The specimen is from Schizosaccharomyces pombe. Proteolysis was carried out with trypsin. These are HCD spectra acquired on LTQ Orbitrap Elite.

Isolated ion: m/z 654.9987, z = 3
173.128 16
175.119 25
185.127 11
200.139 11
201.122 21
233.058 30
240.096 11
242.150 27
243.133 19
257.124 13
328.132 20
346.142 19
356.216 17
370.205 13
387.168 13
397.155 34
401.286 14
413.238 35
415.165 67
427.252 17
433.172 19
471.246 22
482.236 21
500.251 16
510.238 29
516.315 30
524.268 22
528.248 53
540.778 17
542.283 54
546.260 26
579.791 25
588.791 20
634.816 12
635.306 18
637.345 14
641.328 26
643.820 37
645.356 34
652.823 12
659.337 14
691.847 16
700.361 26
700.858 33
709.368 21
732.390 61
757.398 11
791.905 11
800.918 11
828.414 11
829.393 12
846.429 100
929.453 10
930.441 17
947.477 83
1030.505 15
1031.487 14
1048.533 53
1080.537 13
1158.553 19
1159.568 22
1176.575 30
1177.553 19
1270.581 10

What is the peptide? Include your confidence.
  ECLSILQQTTNSEDLIR: very strong

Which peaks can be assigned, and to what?
846.429 = y7; 947.477 = y8; 415.165 = b4-H2O; 732.390 = y6; 1048.533 = y9; 528.248 = b5-H2O; 643.820 = y11-H2O^2; 645.356 = y5; 700.858 = y12-NH3^2; 516.315 = y4; 233.058 = b2; 1176.575 = y10; 242.150 = internal LQ; 641.328 = b6-H2O; 546.260 = b5; 700.361 = y12-H2O^2; 579.791 = y10-H2O^2; 175.119 = y1; 471.246 = internal EDLI; 1159.568 = y10-NH3; 709.368 = y12^2; 201.122 = internal LS; 588.791 = y10^2; 328.132 = b3-H2O; 346.142 = b3; 433.172 = b4; 1158.553 = y10-H2O; 930.441 = y8-NH3; 173.128 = internal LS-CO; 1030.505 = y9-H2O; 401.286 = y3; 1031.487 = y9-NH3; 659.337 = b6; 257.124 = internal QQ; 370.205 = internal LQQ; 829.393 = y7-NH3; 652.823 = y11^2; 828.414 = y7-H2O; 757.398 = y13-NH3^2; 800.918 = y14-NH3^2; 929.453 = y8-H2O

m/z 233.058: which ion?
m/z 233.058 is b2: the first 2 residues (EC), charge 1+.

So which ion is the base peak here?
m/z 846.429: y7, the last 7 residues (NSEDLIR), charge 1+.

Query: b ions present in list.
b2, b3, b4, b5 and b6.